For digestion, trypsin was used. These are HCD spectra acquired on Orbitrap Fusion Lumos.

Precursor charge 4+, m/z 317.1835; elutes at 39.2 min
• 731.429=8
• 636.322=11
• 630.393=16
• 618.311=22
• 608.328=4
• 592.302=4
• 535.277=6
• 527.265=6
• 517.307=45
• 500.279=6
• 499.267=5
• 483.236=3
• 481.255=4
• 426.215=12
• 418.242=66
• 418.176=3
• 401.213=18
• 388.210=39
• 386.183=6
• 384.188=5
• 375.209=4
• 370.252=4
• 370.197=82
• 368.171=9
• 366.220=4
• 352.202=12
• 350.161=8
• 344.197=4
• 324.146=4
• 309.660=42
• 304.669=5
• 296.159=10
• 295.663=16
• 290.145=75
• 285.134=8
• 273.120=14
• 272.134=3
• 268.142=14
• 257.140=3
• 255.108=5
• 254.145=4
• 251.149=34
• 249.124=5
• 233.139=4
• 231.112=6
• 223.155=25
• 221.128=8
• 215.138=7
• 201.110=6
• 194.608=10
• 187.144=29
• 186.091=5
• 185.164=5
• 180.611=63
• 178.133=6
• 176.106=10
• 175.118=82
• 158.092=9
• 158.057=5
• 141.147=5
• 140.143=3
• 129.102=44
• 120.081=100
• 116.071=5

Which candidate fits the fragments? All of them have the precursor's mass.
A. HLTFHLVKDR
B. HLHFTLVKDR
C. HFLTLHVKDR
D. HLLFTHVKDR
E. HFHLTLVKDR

B

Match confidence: 99%
Peaks accounted for: [(175.118, "y1"), (290.145, "y2"), (418.242, "y3"), (517.307, "y4"), (630.393, "y5"), (731.429, "y6"), (366.220, "y6++"), (251.149, "b2"), (388.210, "b3"), (194.608, "b3++"), (535.277, "b4"), (268.142, "b4++"), (636.322, "b5"), (375.209, "b6++"), (158.092, "y1-NH3"), (272.134, "y2-H2O"), (273.120, "y2-NH3"), (401.213, "y3-NH3"), (201.110, "y3-NH3++"), (500.279, "y4-NH3"), (233.139, "b2-H2O"), (370.197, "b3-H2O"), (618.311, "b5-H2O"), (309.660, "b5-H2O++"), (223.155, "a2"), (608.328, "a5"), (187.144, "int TL-CO"), (215.138, "int TL"), (221.128, "int FT-CO"), (231.112, "int FT-H2O"), (249.124, "int FT"), (257.140, "int HF-CO"), (285.134, "int HF"), (368.171, "int HFT-H2O"), (386.183, "int HFT"), (499.267, "int LHFT"), (120.081, "immonium F")]